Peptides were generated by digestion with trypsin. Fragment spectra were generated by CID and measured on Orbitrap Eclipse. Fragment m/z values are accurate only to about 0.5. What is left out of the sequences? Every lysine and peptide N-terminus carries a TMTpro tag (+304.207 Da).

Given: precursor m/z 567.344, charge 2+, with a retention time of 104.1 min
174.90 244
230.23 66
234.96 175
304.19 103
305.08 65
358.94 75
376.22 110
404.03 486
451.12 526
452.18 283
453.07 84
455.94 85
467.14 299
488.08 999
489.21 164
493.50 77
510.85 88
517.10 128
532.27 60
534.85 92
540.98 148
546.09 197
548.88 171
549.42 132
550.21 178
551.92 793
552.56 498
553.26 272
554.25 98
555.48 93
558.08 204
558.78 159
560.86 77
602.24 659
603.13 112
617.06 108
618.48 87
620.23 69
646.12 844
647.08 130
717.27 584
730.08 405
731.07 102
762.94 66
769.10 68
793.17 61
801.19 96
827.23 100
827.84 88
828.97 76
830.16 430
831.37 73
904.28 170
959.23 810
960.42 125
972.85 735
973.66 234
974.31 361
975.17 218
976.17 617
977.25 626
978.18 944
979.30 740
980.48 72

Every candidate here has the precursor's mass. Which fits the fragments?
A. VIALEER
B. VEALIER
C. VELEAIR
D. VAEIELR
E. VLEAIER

Best fit: E
Count the b and y ions that match: 9 for A, 7 for B, 7 for C, 5 for D and 11 for E.

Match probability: 0.95
Interpreted peaks: 174.90 (y1); 376.22 (a1); 404.03 (b1); 488.08 (y4); 517.10 (b2); 558.08 (precursor-H2O++); 617.06 (y5); 646.12 (b3); 647.08 (b3 isotope); 717.27 (b4); 730.08 (y6); 731.07 (y6 isotope); 830.16 (b5); 959.23 (b6); 960.42 (b6 isotope)